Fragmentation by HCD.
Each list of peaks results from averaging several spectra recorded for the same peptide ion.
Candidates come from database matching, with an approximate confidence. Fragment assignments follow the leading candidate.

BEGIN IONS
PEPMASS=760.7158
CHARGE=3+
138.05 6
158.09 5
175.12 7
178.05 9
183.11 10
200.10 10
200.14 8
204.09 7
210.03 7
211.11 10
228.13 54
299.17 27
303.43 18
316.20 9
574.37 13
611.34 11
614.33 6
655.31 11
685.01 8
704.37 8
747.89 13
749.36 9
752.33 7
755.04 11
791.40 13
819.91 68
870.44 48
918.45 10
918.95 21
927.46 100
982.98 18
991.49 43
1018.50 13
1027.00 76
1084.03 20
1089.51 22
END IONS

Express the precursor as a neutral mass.
2279.126 Da [(m/z − 1.00728) × 3].

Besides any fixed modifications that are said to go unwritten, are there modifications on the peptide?
None to report.

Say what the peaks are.
175.12 is y1 | 611.34 is y10++ | 704.37 is y12++ | 747.89 is y13++ | 791.40 is y14++ | 819.91 is y15++ | 870.44 is y16++ | 927.46 is y17++ | 991.49 is y18++ | 1027.00 is y19++ | 685.01 is y19+++ | 1084.03 is y20++ | 228.13 is b2 | 299.17 is b3 | 158.09 is y1-NH3 | 918.45 is y17-H2O++ | 918.95 is y17-NH3++ | 982.98 is y18-NH3++ | 1018.50 is y19-NH3++ | 211.11 is b2-NH3 | 200.14 is a2 | 755.04 is parent-NH3+++ | 200.10 is AQ internal

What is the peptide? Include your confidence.
INAQNTGSSGEYREQITKGAR - almost certain